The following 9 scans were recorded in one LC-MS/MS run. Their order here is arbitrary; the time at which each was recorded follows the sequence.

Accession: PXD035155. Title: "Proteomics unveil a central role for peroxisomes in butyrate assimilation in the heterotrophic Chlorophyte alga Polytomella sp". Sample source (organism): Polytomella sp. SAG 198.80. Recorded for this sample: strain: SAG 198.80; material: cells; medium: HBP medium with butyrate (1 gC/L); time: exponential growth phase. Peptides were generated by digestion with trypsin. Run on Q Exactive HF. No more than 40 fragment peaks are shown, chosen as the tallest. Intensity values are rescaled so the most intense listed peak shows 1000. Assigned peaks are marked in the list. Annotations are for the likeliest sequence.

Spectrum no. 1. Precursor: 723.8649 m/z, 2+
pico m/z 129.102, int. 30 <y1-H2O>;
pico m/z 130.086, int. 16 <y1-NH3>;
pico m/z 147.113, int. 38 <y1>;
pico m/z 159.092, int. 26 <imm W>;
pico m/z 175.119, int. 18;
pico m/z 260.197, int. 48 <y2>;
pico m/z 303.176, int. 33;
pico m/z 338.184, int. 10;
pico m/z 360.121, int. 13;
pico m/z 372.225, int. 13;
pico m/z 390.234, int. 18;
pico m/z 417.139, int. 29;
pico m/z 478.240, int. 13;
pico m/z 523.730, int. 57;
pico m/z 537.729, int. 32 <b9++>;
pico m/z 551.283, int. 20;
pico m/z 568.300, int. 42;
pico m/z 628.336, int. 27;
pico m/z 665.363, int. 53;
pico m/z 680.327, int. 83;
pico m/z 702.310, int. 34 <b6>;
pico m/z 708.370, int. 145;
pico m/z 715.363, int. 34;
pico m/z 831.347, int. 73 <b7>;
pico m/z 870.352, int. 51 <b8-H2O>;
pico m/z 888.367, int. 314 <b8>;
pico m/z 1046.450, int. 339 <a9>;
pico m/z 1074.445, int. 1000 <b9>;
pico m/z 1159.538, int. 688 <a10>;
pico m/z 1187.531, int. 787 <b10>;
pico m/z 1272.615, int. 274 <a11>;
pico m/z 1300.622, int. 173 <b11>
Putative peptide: EASREEEGWIIK
Confidence: 0.99
RT (min): 20.3

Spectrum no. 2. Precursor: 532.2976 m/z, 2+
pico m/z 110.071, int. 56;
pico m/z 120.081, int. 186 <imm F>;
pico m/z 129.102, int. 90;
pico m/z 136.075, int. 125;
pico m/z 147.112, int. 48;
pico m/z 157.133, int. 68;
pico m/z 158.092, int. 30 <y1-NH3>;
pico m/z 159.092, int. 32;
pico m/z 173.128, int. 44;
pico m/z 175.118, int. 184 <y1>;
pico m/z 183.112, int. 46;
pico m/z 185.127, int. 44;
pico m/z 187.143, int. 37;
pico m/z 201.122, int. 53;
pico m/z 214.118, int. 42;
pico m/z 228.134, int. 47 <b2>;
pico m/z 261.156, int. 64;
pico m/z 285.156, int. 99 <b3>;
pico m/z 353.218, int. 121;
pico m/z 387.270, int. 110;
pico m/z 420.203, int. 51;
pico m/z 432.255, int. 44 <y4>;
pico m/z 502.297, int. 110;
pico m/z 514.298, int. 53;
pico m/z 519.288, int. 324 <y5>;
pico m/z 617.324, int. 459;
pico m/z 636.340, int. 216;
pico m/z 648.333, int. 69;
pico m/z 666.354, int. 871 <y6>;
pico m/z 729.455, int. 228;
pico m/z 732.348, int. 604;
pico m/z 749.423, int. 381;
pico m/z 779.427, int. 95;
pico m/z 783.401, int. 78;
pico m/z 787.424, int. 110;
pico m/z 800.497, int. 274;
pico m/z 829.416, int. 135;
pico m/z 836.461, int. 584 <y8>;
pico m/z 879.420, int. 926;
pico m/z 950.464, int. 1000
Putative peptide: LNGLFSAVSR
Confidence: 0.99
RT (min): 30.2

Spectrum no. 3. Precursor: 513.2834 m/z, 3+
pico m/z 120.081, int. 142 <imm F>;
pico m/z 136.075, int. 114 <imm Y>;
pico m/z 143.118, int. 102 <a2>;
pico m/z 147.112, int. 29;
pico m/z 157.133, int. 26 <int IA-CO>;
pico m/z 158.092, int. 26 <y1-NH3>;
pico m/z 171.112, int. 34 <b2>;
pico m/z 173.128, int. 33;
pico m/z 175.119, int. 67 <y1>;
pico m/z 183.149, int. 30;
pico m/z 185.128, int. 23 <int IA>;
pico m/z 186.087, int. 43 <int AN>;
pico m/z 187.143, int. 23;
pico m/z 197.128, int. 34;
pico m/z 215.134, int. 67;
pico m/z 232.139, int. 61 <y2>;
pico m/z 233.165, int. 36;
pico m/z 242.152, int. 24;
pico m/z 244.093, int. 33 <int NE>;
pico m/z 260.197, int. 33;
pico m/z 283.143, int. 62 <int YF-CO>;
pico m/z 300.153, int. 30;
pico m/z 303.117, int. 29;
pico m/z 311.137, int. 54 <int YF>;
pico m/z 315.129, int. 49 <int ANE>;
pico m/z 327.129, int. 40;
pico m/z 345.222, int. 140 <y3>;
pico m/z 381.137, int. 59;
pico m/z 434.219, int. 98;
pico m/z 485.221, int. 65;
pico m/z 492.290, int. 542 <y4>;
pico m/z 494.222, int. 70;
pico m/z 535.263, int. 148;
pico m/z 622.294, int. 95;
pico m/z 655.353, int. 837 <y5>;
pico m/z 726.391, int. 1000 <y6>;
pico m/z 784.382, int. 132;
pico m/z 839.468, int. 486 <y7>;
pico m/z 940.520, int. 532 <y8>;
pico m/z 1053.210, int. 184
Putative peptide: GIIANETLAYFIGR
Confidence: 0.99
RT (min): 52.8

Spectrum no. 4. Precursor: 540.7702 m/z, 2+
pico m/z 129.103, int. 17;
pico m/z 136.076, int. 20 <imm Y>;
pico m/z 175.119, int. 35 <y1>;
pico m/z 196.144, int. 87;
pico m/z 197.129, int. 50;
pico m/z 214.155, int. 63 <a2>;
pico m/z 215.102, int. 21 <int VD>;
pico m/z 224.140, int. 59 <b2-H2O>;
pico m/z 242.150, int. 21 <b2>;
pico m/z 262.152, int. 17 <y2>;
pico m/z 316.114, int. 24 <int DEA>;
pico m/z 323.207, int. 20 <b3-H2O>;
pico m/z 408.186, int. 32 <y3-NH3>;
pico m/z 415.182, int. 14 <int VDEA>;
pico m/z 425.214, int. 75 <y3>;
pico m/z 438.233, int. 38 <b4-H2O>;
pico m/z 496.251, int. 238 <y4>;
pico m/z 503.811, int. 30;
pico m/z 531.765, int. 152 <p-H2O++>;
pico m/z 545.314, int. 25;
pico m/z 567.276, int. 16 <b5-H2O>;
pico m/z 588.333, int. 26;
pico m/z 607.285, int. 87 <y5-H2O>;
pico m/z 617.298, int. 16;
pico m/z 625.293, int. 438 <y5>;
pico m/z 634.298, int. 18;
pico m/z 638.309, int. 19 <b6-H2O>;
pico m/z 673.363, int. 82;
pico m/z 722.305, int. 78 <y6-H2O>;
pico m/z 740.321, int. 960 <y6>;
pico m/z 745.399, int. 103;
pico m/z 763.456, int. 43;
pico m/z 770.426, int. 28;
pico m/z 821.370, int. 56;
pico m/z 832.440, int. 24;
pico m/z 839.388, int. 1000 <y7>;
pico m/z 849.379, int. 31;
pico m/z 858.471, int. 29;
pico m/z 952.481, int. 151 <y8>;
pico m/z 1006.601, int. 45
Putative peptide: QLVDEAYSR
Confidence: 0.99
RT (min): 13.5

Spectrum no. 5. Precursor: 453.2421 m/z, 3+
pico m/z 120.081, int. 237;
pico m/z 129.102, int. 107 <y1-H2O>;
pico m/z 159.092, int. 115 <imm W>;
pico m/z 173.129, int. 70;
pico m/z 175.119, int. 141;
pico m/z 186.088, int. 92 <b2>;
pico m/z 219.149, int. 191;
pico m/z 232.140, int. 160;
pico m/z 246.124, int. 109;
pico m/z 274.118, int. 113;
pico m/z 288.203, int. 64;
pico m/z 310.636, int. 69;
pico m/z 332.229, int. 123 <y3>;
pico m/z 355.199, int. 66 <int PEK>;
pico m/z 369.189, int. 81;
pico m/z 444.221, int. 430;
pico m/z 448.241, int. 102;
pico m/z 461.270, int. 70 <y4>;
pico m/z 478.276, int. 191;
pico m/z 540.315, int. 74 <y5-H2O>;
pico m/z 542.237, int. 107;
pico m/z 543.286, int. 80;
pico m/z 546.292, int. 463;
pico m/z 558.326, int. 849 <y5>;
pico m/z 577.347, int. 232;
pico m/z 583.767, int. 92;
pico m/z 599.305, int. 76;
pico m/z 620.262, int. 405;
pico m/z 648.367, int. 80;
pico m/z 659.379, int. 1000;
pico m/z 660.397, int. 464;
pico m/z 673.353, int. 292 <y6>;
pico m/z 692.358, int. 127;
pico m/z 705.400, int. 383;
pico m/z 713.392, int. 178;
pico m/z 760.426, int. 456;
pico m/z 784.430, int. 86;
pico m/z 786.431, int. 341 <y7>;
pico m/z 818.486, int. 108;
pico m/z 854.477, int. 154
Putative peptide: GQLSWLDPEKGK
Confidence: 0.99
RT (min): 25.8

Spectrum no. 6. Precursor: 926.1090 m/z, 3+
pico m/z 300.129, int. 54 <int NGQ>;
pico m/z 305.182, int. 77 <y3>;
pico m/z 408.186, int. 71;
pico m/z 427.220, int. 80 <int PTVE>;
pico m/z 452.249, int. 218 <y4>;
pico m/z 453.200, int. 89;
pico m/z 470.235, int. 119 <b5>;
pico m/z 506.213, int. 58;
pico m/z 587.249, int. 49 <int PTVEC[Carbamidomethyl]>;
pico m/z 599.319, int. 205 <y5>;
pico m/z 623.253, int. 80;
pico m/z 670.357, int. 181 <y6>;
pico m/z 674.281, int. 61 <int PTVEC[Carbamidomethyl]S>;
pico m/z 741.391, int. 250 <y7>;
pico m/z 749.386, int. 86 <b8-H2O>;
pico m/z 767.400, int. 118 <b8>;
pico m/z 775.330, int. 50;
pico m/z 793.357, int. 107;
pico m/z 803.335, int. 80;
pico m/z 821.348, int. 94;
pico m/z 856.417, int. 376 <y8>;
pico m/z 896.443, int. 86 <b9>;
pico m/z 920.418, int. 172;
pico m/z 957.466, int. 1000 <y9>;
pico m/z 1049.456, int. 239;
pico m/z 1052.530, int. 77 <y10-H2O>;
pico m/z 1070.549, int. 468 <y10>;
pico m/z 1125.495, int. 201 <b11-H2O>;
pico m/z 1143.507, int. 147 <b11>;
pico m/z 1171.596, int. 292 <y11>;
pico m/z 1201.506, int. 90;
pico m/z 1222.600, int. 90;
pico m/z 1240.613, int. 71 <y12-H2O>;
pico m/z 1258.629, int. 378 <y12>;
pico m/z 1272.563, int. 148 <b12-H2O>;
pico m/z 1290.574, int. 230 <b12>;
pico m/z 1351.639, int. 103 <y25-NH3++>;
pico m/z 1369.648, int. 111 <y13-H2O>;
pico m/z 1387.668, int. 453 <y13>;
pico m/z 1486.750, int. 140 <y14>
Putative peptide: GLNGQPTVEC[Carbamidomethyl]SFVESTLTDAAFFASK
Confidence: 0.99
RT (min): 62.7

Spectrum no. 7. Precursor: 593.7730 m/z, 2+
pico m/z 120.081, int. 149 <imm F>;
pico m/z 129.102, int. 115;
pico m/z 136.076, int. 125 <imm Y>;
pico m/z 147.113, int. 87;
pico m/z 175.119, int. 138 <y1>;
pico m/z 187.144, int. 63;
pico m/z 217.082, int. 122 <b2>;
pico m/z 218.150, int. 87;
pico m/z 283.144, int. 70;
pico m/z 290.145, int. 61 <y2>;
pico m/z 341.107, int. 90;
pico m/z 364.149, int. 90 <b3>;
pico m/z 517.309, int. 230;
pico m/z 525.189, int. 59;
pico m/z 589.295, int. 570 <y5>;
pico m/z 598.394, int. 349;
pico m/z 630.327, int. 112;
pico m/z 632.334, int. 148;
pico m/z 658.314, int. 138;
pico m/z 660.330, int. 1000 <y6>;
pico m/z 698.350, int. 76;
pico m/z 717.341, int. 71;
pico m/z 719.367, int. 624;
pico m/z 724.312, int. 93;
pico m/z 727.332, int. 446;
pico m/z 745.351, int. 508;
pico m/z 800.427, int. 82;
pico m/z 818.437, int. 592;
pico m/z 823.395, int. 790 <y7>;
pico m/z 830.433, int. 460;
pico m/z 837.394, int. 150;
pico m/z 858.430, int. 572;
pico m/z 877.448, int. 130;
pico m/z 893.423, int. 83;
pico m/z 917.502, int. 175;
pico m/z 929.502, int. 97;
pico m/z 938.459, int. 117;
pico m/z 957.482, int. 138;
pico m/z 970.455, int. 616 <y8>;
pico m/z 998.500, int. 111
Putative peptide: TDFYAGLEDR
Confidence: 0.99
Likely also present: RDDVTASLVVSDQTLR, 3+, precursor 592.32. Ions: y4 517.309, y5 632.334, b6 658.314, y6 719.367, b7 745.351, y7 818.437, b8 858.430, y8 917.502
RT (min): 25.1

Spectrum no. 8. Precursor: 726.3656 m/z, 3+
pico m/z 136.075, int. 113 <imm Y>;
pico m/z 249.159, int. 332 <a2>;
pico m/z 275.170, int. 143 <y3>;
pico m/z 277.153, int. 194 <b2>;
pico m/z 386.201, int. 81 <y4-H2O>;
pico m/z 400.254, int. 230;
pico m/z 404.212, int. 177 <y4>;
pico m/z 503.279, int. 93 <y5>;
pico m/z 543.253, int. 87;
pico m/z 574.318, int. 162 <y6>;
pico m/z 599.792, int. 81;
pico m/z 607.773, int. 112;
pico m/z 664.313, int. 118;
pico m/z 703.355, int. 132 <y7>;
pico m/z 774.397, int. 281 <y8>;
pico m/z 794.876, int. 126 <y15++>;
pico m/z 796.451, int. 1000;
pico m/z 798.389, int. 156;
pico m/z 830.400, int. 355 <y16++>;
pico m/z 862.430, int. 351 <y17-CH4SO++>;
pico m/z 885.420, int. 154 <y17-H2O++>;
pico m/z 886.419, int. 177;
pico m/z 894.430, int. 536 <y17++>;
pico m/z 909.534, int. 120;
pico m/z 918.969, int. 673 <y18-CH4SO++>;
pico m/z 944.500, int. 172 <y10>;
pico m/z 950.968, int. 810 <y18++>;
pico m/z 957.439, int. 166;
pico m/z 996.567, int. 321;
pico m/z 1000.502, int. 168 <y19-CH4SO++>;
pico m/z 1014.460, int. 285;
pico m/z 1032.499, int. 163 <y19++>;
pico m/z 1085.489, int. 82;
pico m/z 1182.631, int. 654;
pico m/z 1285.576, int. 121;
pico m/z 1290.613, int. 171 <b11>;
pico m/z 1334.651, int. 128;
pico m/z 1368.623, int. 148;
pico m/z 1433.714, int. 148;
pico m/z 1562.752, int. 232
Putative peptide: LYIQARPM[Oxidation]EDGLAEAVEAGK
Confidence: 0.99
RT (min): 28.0

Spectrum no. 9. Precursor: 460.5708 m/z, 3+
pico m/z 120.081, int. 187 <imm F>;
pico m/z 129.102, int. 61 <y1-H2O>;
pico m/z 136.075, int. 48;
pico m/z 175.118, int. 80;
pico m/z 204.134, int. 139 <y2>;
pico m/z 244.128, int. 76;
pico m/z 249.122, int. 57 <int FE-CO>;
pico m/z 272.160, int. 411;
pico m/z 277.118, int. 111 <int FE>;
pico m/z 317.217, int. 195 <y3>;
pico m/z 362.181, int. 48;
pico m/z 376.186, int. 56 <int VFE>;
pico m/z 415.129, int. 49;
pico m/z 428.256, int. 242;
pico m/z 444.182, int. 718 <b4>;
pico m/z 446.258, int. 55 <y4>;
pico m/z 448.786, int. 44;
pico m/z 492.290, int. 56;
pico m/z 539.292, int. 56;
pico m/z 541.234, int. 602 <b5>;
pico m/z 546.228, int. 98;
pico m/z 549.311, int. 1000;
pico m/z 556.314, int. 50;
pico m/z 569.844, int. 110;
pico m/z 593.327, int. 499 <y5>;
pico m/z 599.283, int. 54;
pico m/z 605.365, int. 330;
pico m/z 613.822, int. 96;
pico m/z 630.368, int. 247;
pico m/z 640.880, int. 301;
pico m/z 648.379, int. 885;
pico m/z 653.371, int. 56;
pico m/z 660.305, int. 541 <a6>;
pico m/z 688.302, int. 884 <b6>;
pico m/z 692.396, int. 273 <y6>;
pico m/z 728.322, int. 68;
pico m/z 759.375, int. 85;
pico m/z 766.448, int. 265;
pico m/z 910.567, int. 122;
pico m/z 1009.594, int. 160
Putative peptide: DRGDPFVFELGK
Confidence: 0.99
RT (min): 37.3